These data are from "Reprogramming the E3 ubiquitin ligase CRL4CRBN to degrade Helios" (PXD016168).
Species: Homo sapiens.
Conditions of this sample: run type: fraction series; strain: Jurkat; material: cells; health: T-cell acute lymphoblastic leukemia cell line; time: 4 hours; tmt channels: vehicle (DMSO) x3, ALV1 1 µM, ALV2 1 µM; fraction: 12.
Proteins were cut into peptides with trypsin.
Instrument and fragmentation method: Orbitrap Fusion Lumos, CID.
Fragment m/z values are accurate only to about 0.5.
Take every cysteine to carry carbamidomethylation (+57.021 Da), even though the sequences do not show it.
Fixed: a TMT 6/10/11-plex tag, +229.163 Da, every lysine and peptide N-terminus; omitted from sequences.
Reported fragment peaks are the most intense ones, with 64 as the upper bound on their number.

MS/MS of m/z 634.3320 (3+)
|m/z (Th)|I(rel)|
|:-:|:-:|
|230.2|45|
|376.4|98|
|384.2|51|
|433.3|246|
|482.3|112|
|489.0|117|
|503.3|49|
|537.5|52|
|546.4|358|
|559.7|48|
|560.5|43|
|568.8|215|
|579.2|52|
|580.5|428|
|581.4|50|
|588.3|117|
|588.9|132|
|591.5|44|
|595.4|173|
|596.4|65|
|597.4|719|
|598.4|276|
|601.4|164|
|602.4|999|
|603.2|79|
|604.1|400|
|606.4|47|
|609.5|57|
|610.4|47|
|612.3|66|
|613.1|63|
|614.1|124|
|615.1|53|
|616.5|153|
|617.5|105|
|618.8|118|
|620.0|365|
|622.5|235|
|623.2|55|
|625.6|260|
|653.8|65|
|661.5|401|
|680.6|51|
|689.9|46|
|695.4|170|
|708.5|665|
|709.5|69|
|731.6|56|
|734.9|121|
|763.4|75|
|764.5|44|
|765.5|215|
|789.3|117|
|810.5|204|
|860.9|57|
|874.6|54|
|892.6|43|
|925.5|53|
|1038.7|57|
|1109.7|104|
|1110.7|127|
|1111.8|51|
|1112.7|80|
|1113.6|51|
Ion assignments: 376.4 (y1); 433.3 (y2); 580.5 (y3); 695.4 (y4); 810.5 (y5); 925.5 (y6); 568.8 (y8^2); 597.4 (y9^2); 653.8 (y10^2); 482.3 (b2); 595.4 (b3); 708.5 (b4); 765.5 (b5); 489.0 (b7^2); 546.4 (b8^2); 604.1 (b9^2); 661.5 (b10^2); 734.9 (b11^2); 763.4 (b12^2); 581.4 (y3 13C); 596.4 (b3 13C); 709.5 (b4 13C)
Interpretation: DHLIGPNDN(+0.98)DFGK
Confidence: 0.98
Modified residues: deamidation on N9 | Chemical formula: C78[13C]8H131N19[15N]2O27 | Calculated monoisotopic mass: 1899.9732 Da | Explained intensity: 51% | Bonds covered: 10 of 12 | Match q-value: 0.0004 | Protein match: Zinc finger CCCH domain-containing protein 7A (ZC3H7A, Q8IWR0) | Species: Homo sapiens | Order not fixed by the main ion series: D1-H2, P6-N7